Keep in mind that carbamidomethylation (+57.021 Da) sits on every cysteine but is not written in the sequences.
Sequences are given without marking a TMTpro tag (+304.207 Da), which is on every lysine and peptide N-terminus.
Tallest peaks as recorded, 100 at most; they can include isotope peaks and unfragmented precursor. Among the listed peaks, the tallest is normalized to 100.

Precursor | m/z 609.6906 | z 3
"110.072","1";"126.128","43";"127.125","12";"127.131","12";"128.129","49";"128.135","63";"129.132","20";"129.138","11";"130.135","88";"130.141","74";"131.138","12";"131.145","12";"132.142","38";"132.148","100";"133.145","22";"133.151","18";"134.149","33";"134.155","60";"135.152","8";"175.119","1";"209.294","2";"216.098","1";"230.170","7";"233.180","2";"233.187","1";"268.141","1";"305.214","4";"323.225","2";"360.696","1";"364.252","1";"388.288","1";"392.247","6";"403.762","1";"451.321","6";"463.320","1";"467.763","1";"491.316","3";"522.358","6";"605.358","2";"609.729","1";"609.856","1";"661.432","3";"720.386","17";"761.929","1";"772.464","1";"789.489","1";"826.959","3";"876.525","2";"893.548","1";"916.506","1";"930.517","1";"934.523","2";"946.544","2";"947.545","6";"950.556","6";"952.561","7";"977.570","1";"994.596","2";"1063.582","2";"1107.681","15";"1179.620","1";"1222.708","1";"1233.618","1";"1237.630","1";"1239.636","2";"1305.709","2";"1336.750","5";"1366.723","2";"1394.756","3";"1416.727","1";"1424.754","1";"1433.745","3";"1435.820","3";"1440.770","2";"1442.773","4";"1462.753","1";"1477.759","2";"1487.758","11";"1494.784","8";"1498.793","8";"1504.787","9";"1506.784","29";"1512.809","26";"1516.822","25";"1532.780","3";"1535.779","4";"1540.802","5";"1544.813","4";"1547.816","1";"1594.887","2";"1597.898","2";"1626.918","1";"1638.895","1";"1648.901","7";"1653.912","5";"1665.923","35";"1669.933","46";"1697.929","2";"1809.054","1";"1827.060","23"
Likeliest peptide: SVNDLTSQRAK 0.99
PTMs: only the fixed ones | Elemental formula: C65[13C]14H137N19[15N]4O25 | Calculated mass: 1826.0507 Da | Precursor error: -0.4 ppm | Source protein: Myosin-7 (MYH7, P12883) | Order not fixed by the main ion series: Q8-R9
Assignments: 126.13: tag reporter, 127.13: tag reporter, 127.13: tag reporter, 128.13: tag reporter, 128.14: tag reporter, 129.13: tag reporter, 129.14: tag reporter, 130.14: tag reporter, 130.14: tag reporter, 131.14: tag reporter, 131.15: tag reporter, 132.14: tag reporter, 132.15: tag reporter, 133.15: tag reporter, 133.15: tag reporter, 134.15: tag reporter, 134.16: tag reporter, 135.15: tag reporter, 305.21: cleaved tag, 364.25: a1, 392.25: b1, 403.76: y4^2, 451.32: y1, 463.32: a2, 491.32: b2, 522.36: y2, 605.36: b3, 661.43: y3-NH3, 720.39: b4, 789.49: y4-NH3, 876.53: y5-NH3, 893.55: y5, 916.51: b6-H2O, 934.52: b6, 977.57: y6-NH3, 994.60: y6, 1107.68: y7, 1222.71: y8, 1305.71: b9, 1336.75: y9, 1435.82: y10, 1827.06: parent

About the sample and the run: Sample organism: Homo sapiens. Proteins were proteolysed with trypsin. For these measurements the instrument was Q Exactive HF-X. Processing: isotope clusters collapsed and converted to charge 1; other peaks left as measured.